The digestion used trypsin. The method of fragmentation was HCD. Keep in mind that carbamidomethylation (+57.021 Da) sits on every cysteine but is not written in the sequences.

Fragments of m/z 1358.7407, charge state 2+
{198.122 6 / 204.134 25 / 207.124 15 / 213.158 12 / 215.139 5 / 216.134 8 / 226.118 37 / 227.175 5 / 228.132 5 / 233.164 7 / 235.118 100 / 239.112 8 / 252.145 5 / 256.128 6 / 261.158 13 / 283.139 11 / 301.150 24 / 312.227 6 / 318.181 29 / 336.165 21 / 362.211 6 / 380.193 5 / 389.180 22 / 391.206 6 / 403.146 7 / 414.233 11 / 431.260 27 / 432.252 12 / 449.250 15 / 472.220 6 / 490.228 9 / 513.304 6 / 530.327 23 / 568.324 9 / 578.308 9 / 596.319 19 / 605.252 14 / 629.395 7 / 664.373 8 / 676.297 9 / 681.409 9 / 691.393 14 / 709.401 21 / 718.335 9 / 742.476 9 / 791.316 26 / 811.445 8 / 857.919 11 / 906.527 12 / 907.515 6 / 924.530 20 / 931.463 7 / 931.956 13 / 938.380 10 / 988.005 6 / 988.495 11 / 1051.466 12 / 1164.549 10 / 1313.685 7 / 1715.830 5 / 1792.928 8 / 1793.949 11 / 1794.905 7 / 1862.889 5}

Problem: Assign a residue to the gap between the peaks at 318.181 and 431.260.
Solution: Subtraction gives 113.079, which matches the residue mass of leucine or isoleucine (L/I) (113.084).

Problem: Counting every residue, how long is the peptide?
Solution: The peptide has 24 residues.

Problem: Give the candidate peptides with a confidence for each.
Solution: SKPHTLFLPQYTDADFILVVLNGK - near certain, 99%

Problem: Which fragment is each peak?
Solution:
- 318.181: y3
- 431.260: y4
- 204.134: y2
- 301.150: y3-NH3
- 530.327: y5
- 389.180: internal-PQY
- 709.401: internal-PHTLFL
- 336.165: internal-PHT
- 924.530: b8
- 596.319: internal-PHTLF
- 449.250: internal-PHTL
- 605.252: internal-PQYTD
- 931.956: b16²⁺ iso1
- 906.527: b8-H2O
- 414.233: y4-NH3
- 857.919: b15²⁺
- 742.476: y7
- 490.228: internal-PQYT
- 811.445: b7
- 1792.928: y16
- 216.134: b2
- 664.373: b6
- 931.463: b16²⁺
- 403.146: internal-TDAD
- 629.395: y6
- 907.515: b8-NH3
- 513.304: y5-NH3
- 988.005: b17²⁺
- 198.122: b2-H2O
- 312.227: internal-LVV

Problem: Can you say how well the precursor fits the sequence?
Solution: Error +1.2 ppm vs. calculated m/z 1358.7391.